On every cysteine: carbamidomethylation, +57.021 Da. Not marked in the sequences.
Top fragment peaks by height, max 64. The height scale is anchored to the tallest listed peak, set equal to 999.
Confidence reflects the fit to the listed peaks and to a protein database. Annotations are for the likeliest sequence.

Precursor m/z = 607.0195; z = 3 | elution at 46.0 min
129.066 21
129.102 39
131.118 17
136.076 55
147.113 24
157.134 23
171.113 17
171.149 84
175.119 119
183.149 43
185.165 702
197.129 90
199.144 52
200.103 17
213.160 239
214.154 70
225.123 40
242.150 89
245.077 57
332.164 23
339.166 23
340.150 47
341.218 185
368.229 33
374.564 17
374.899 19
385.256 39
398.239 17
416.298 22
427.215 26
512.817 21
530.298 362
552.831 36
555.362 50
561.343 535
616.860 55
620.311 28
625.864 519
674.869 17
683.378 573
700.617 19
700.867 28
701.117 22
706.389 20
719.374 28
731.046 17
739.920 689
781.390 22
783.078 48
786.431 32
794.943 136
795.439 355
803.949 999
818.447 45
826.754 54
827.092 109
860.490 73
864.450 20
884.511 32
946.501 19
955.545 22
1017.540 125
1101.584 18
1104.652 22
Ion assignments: [(175.12, "y1 +R"), (385.26, "y3 +PL"), (555.36, "y5 +GL"), (512.82, "y9^2"), (561.34, "y10^2 +P"), (625.86, "y11^2 +E"), (683.38, "y12^2 +D"), (739.92, "y13^2 +I"), (803.95, "y14^2 +Q"), (860.49, "y15^2 +I"), (213.16, "b2 +VI"), (341.22, "b3 +Q"), (368.23, "y3-NH3"), (1104.65, "y10-NH3"), (552.83, "y10-NH3^2"), (616.86, "y11-H2O^2"), (674.87, "y12-NH3^2"), (794.94, "y14-H2O^2"), (185.17, "a2"), (171.11, "int(GL)"), (214.15, "int(IQ-CO)"), (242.15, "int(IQ)"), (245.08, "int(DE)")]
Hits:
* VIQIDEPALREGLPLR (very high, 99%)
PTMs: none
Monoisotopic mass: 1818.0363 Da
Mass error: +0.2 ppm
Matched intensity: 71%
Bonds covered: 10 of 15
From protein: 5-methyltetrahydropteroyltriglutamate--homocysteine methyltransferase (metE, Q0K0V6)
Protein positions: 596-611

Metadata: The sample comes from Cupriavidus necator H16. Conditions of this sample: strain: H16 (DSM 428); genome: GCA_000009285.2; material: whole cells; setting: chemostat steady state; medium: minimal medium, ammonium limitation (fructose carbon source); dilution rate: 0.20 per hour. The digestion used trypsin. MS2 spectra: HCD, acquired on Q Exactive HF.